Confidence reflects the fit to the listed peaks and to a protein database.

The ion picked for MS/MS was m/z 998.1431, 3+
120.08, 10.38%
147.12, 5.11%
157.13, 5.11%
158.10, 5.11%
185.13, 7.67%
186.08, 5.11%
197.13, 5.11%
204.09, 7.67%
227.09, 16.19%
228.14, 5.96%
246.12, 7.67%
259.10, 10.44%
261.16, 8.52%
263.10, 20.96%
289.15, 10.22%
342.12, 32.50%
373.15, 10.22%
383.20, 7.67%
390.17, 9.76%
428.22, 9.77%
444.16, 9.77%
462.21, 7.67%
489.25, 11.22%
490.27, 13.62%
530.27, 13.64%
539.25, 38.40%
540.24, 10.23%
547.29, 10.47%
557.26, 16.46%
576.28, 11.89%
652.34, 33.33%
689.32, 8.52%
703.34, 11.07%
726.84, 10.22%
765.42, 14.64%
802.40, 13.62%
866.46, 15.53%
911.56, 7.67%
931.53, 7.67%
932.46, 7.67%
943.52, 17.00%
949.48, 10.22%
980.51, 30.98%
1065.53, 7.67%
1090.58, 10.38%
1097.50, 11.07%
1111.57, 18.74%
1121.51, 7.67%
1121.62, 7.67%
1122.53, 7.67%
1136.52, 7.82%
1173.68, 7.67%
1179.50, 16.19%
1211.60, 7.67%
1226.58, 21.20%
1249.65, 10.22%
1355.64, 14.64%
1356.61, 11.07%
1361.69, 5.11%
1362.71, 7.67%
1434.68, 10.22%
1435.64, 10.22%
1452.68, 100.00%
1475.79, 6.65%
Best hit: IAENFQVFDFELSPEDMNTLLSYNR
P(correct): 99%
Modifications: none; Precursor mass error: +3.8 ppm; Bonds covered: 14 of 24; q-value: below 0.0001; Order not fixed by the main ion series: I1-A2, E3-N4, F5-Q6, D9-S13, S22-R25
Peak annotations:
y4 539.25
y5 652.34
y6 765.42
y7 866.46
y8 980.51
y9 1111.57
y10 1226.58
y11 1355.64
y12 1452.68
y12++ 726.84
b2 185.13
b4 428.22
b6 703.34
b7 802.40
b8 949.48
y12-H2O 1434.68
y12-NH3 1435.64
y19-H2O++ 1136.52
b8-NH3 932.46
a2 157.13
internal-QV 228.14
internal-FD 263.10
internal-NFQ 390.17
internal-NFQV 489.25

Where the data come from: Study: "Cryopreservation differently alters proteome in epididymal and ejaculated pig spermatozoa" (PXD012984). The sample material stems from Sus scrofa domesticus. Sample details: material: spermatozoa. The peptides come from proteins digested with trypsin. Acquisition was done on TripleTOF 5600.